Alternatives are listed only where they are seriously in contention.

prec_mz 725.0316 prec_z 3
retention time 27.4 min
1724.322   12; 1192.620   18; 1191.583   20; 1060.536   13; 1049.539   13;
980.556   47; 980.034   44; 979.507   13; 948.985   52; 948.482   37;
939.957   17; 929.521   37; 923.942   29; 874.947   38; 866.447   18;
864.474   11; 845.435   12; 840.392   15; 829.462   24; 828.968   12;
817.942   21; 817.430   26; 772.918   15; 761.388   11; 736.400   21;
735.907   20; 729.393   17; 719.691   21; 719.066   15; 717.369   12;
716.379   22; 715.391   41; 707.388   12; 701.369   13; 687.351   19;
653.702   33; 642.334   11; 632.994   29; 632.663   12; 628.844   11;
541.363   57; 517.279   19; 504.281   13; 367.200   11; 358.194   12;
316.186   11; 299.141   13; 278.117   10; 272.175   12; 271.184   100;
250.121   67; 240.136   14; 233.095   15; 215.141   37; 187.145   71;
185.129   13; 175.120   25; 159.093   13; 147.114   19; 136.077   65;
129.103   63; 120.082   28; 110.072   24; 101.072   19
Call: NYFDYSKEELLDDPRIR
Estimated confidence: 90%
Modified residues: none; Elemental formula: C97H145N25O32; Theoretical neutral mass: 2172.0487 Da; Matched intensity: 39%; Bond coverage: 6 of 16; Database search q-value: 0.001; Species: Acididesulfobacillus acetoxydans; Neutral mass: 2172.073 Da
Matched peaks:
m/z 120.082: imm. F
m/z 136.077: imm. Y
m/z 175.120: y1
m/z 250.121: a2
m/z 271.184: y4²⁺
m/z 278.117: b2
m/z 541.363: y4
m/z 632.663: y15³⁺
m/z 735.907: y12²⁺
m/z 817.430: y13²⁺
m/z 866.447: y14-NH3²⁺
m/z 874.947: y14²⁺
m/z 939.957: y15-NH3²⁺
m/z 948.482: y15²⁺
m/z 948.985: y15²⁺ M+1
m/z 980.556: y8-NH3

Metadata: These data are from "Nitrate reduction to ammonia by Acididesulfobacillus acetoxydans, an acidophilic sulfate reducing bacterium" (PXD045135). Organism of origin: Acididesulfobacillus acetoxydans. Recorded for this sample: strain: DSM 29876; material: cells; medium: anoxic basal medium with glycerol and yeast extract; time: mid-exponential phase; treatment: nitrate as electron acceptor (20 mM nitrate). Digest: trypsin. Fragmentation: HCD; instrument: Orbitrap Exploris 480.